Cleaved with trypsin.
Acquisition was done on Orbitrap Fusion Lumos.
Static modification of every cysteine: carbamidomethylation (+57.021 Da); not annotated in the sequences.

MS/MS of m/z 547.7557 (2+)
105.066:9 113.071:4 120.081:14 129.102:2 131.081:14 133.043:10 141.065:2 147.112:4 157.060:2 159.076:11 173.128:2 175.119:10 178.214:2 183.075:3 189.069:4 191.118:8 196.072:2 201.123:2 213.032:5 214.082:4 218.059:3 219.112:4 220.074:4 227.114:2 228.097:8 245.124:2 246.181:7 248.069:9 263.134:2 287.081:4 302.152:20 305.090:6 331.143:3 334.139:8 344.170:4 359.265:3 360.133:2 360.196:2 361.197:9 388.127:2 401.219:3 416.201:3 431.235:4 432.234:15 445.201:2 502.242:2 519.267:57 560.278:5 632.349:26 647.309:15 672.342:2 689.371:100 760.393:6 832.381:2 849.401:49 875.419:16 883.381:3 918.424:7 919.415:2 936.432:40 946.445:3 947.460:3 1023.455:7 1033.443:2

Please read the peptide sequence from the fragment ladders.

The precursor has m/z 547.7557 and charge 2+, which gives a neutral mass of 1093.497 Da.

Stepping through the y ions from the C-terminus, beginning from water plus a proton (19.018):
y1 175.119: +156.101 = R
y2 361.197: +186.078 = W
y3 432.234: +71.037 = A
y4 519.267: +87.033 = S
y5 632.349: +113.082 = L/I
y6 689.371: +57.022 = G
y7 849.401: +160.030 = C(+57.02)
y8 936.432: +87.031 = S
y9 1023.455: +87.023 = S
What remains between the final y ion and the whole peptide (MH+)? 71.05 = A

The matching sequence is ASSCGLSAWR, which has a calculated mass of 1093.497 Da. Telling L from I takes more than these masses.

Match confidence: 99%
Labelled peaks: {"a2": 131.081, "C(cam) immonium": 133.043, "b2-18": 141.065, "b2": 159.076, "int(LS-28)": 173.128, "y1": 175.119, "int(LS)": 201.123, "int(CG)": 218.059, "int(SC-28)": 220.074, "b3-18": 228.097, "int(SC)": 248.069, "int(SCG-18)": 287.081, "int(SCG)": 305.090, "int(CGL)": 331.143, "y2-17": 344.170, "y2": 361.197, "b4-18": 388.127, "y7-18^2": 416.201, "y3": 432.234, "y4-17": 502.242, "y4": 519.267, "y5": 632.349, "y6-17": 672.342, "y6": 689.371, "y7-17": 832.381, "y7": 849.401, "y8-18": 918.424, "y8": 936.432, "y9": 1023.455}